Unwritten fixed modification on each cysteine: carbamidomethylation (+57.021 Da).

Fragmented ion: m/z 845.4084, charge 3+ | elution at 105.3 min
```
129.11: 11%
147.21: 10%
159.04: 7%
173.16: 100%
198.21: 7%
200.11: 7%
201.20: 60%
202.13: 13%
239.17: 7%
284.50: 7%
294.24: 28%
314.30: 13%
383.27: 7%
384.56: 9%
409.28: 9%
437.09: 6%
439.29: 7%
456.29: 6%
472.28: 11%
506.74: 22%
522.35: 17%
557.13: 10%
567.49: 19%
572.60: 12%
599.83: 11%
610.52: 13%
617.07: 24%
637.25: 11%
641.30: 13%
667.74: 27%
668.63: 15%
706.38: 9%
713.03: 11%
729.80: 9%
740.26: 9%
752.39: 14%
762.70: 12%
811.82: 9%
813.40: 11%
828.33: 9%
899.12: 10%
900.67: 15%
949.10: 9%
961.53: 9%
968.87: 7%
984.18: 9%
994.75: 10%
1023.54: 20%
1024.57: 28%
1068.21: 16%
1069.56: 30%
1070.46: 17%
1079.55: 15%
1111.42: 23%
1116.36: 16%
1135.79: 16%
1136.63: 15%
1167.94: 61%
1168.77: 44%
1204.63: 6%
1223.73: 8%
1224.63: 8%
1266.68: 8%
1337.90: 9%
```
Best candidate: TVLSANAEHTAQIEGLM(ox)DDIDFK (prob. 99%)
Precursor mass error: +1.1 ppm
Precursor neutral mass: 2533.203 Da
Fragment annotation: 147.21 = y1; 294.24 = y2; 409.28 = y3; 522.35 = y4; 637.25 = y5; 752.39 = y6; 1069.56 = y9; 599.83 = y10++; 1167.94 = y21++; 811.82 = y22+++; 201.20 = b2; 314.30 = b3; 472.28 = b5; 1024.57 = b10; 1223.73 = b12; 129.11 = y1-H2O; 383.27 = b4-H2O; 173.16 = a2; 1070.46 = y9 isotope; 1224.63 = b12 isotope

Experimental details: Sample: Danio rerio. The sample: material: extracellular vesicles. The peptides come from proteins digested with trypsin. Acquisition details: instrument LTQ Orbitrap, fragmentation HCD. MS2 resolution: low (0.5 m/z tolerance).